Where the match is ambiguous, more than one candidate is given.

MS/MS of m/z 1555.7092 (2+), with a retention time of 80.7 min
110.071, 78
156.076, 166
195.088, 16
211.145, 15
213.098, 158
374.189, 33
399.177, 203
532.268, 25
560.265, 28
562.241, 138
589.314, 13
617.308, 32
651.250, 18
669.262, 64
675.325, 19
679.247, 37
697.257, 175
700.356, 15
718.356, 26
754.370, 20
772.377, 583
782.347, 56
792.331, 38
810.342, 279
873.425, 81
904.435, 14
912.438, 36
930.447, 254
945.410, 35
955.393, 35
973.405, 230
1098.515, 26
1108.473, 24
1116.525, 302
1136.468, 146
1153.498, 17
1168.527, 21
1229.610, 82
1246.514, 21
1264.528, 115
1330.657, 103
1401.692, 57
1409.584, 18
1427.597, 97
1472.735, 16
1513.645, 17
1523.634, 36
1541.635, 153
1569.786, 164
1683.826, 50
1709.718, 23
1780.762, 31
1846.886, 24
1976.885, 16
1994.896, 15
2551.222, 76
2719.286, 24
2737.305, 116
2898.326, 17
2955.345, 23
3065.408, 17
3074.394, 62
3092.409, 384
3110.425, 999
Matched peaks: {"Imm-H": 110.071, "y1": 156.076, "y2-18": 195.088, "internal PL": 211.145, "y2": 213.098, "y3": 399.177, "y4": 562.241, "internal PLYWG": 617.308, "a5": 669.262, "y5": 675.325, "b5-18": 679.247, "b5": 697.257, "y6": 772.377, "a6": 782.347, "b6-18": 792.331, "b6": 810.342, "y7": 873.425, "y8-18": 912.438, "y8": 930.447, "a7": 945.410, "b7-18": 955.393, "b7": 973.405, "y9-18": 1098.515, "a8": 1108.473, "y9": 1116.525, "b8": 1136.468, "y10": 1229.610, "b9-18": 1246.514, "b9": 1264.528, "y11": 1330.657, "y12": 1401.692, "b10-18": 1409.584, "b10": 1427.597, "y13": 1472.735, "a11": 1513.645, "b11-18": 1523.634, "b11": 1541.635, "y14": 1569.786, "y15": 1683.826, "b13": 1709.718, "b14": 1780.762, "y16": 1846.886, "b16-18": 1976.885, "b16": 1994.896, "y21": 2551.222, "y22-18": 2719.286, "y22": 2737.305, "b23": 2898.326, "b24": 2955.345, "precursor": 3110.425}
Hits:
- EEDWHLYYQYNPAATIWGTPLYWGH [near certain]
Formula: C150H192N34O40 | Monoisotopic mass: 3109.4035 Da | Matched intensity: 89% | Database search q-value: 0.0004 | Neutral mass: 3109.404 Da | Order not fixed by the main ion series: E1-D3

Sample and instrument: Cleavage enzyme: trypsin.